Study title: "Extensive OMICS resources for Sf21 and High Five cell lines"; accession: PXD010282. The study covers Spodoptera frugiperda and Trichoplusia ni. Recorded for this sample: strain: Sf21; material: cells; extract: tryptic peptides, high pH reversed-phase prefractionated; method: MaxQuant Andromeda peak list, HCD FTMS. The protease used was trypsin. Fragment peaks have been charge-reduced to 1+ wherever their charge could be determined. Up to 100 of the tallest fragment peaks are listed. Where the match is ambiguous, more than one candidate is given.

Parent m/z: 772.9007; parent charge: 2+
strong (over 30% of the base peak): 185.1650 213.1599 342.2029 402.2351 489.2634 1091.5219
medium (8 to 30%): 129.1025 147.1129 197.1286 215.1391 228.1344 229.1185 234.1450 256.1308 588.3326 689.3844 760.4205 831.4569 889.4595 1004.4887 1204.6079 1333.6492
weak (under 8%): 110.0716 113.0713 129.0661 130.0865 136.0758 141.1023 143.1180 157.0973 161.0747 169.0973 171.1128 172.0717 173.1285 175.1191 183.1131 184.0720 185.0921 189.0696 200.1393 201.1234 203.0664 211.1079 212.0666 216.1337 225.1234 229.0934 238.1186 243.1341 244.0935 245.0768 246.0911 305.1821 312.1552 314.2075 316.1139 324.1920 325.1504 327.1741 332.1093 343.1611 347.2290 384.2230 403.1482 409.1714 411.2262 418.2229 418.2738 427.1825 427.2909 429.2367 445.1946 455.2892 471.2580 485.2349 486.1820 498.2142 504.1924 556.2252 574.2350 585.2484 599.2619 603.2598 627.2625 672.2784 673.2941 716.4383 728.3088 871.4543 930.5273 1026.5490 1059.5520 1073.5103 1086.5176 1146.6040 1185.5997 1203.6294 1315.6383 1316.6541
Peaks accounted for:
- y1-H2O+, 129.1025
- y1-NH3+, 130.0865
- y1+, 147.1129
- a2+, 200.1393
- b2-NH3+, 211.1079
- y2-H2O+, 216.1337
- b2+, 228.1344
- y2+, 234.1450
- b3-NH3+, 325.1504
- y3+, 347.2290
- y8+, 831.4569
- y9+, 930.5273
- y11+, 1146.6040
- y12+, 1203.6294
Proposed peptide: INNGSEVDQVAALSK
ID confidence: high, 90%
PTMs: none | Molecular formula: C64H109N19O25 | Precursor mass error: +1.7 ppm | Order taken from the database: I1-N2, S5-E6, D8-A12